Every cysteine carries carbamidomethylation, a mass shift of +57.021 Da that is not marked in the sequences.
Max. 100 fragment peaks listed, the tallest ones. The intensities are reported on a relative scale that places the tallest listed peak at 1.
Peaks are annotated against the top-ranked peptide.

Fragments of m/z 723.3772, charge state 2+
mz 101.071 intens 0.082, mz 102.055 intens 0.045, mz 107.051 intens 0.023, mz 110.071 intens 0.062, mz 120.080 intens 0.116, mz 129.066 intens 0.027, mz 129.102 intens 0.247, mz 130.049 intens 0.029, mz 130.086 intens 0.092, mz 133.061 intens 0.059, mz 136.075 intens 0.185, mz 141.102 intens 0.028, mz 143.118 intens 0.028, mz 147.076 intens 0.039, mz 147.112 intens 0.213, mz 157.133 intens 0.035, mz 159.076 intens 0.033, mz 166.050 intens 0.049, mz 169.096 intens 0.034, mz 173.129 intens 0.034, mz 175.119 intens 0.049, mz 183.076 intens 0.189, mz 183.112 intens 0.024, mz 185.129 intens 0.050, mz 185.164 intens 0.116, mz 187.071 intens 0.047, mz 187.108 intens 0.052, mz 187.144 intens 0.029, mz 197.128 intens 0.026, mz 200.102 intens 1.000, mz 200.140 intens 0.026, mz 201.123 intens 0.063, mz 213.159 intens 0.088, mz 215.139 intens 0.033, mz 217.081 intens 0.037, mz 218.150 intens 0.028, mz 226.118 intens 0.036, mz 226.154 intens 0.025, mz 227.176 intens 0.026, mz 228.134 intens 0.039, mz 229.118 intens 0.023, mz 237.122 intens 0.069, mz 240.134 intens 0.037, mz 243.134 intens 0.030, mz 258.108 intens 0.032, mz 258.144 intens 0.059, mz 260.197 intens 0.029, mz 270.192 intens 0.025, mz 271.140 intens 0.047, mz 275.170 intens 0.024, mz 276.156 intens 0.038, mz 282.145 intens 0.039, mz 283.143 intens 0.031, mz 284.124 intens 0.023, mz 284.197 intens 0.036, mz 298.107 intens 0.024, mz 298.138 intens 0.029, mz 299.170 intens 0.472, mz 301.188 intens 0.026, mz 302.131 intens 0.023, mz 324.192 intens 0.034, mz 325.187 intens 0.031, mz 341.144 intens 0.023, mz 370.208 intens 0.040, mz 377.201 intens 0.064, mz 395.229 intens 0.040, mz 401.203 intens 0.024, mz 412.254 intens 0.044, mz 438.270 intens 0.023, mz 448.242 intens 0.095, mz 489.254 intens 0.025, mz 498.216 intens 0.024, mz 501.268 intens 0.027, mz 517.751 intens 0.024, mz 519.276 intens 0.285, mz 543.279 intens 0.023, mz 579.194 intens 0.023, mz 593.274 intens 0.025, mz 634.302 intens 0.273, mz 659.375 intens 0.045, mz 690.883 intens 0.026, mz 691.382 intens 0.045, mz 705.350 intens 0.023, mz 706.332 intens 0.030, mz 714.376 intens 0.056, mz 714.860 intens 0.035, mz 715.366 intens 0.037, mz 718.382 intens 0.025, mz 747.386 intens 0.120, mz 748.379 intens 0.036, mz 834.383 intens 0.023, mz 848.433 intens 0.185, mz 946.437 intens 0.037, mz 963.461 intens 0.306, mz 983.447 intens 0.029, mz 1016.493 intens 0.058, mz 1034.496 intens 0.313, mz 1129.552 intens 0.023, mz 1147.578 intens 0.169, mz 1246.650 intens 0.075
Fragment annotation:
147.112,y_1 +K
276.156,y_2 +E
377.201,y_3 +T
448.242,y_4 +A
519.276,y_5 +A
634.302,y_6 +D
747.386,y_7 +L
848.433,y_8 +T
963.461,y_9 +D
1034.496,y_10 +A
517.751,y_10++
1147.578,y_11 +L
1246.650,y_12 +V
200.102,b_2 +AQ
299.170,b_3 +V
412.254,b_4 +L
129.102,y_1-H2O
130.086,y_1-NH3
258.144,y_2-H2O
501.268,y_5-H2O
946.437,y_9-NH3
1016.493,y_10-H2O
183.076,b_2-NH3
282.145,b_3-NH3
395.229,b_4-NH3
714.376,prec-H2O++
714.860,prec-NH3++
157.133,int. LA-CO
159.076,int. AD-CO
185.129,int. LA
185.164,int. VL-CO
187.071,int. AD
187.144,int. TL-CO
197.128,int. TL-H2O
200.140,int. QV-CO
201.123,int. LD-CO
213.159,int. VL
215.139,int. TL
217.081,int. DT
228.134,int. QV
229.118,int. LD
258.108,int. DAA
284.124,int. ATE-H2O
284.197,int. VLA
302.131,int. ATE
401.203,int. LADT
101.071,imm(Q)
102.055,imm(E)
715.366,prec-NH3++ isotope
Peptide: AQVLADTLDAATEK [0.99]
Theoretical neutral mass: 1444.7409 Da
Residues the ladder does not order: A1-Q2

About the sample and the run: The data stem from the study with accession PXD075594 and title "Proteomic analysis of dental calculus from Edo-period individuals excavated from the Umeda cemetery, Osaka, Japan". Palaeoproteomic analysis of dental calculus from premodern commoners buried in an urban cemetery, used to identify dietary proteins and assess the accessibility of food items. Calculus from each individual was extracted separately, and EDTA and pellet fractions were analysed by LC-MS/MS alongside bone collagen stable isotope analysis. Conditions of this sample: organism: Homo sapiens; material: dental calculus (archaeological). The digestion used trypsin. The instrument in this experiment was Q Exactive Plus; ions were fragmented by HCD.